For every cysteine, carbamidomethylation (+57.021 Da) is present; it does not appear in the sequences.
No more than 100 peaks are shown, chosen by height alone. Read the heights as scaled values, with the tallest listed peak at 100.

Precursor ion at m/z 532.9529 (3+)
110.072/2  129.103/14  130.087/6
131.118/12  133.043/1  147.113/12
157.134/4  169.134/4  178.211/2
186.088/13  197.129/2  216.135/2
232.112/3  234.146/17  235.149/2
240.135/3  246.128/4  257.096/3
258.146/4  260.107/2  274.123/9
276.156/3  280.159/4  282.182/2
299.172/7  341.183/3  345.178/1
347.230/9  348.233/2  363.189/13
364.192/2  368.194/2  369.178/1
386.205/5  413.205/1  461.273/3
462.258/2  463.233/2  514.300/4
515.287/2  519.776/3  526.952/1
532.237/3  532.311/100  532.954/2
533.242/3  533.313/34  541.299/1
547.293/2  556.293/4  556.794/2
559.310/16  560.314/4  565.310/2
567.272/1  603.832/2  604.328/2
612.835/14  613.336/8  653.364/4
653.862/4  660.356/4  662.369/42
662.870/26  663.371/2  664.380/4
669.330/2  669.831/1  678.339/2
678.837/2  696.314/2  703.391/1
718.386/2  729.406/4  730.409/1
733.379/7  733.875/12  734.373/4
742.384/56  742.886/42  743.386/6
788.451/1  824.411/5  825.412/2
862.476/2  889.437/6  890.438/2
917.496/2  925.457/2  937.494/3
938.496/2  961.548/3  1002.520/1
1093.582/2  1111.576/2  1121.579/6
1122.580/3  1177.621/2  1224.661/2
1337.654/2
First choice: ICLLKT(ph)KESPSLK - 0.98
Modified residues: phosphorylation on T6
Theoretical neutral mass: 1595.8358 Da
Share of listed intensity explained: 43%
Neutral mass: 1595.837 Da
Stretches of unproven order: L3-T6, E8-P10
Fragment assignments: 742.38 (y12 2+); 662.37 (y11 2+); 742.89 (y12 2+ M+1); 662.87 (y11 2+ M+1); 129.10 (y1-H2O); 147.11 (y1); 733.88 (y12-NH3 2+); 347.23 (y3); 274.12 (b2); 733.38 (y12-H2O 2+); 743.39 (y12 2+ M+2); 130.09 (y1-NH3); 734.37 (y12-NH3 2+ M+1); 246.13 (a2); 258.15 (internal KE); 660.36 (y6); 653.36 (y11-H2O 2+); 653.86 (y11-H2O 2+ M+1); 937.49 (b7); 240.14 (internal KE-H2O); 532.95 (precursor 3+); 663.37 (y11 2+ M+2); 669.33 (b11 2+); 348.23 (y3 M+1); 938.50 (b7 M+1); 1337.65 (b11); 788.45 (y7); 133.04 (C(cam) immonium); 345.18 (internal KES); 669.83 (b11 2+ M+1); 526.95 (precursor-H2O 3+)

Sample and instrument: The specimen is from Borreliella burgdorferi. Sample details: run type: fraction series; strain: B31-5A4; extract: total proteome, high pH reversed-phase fractionation; fraction: fraction 14.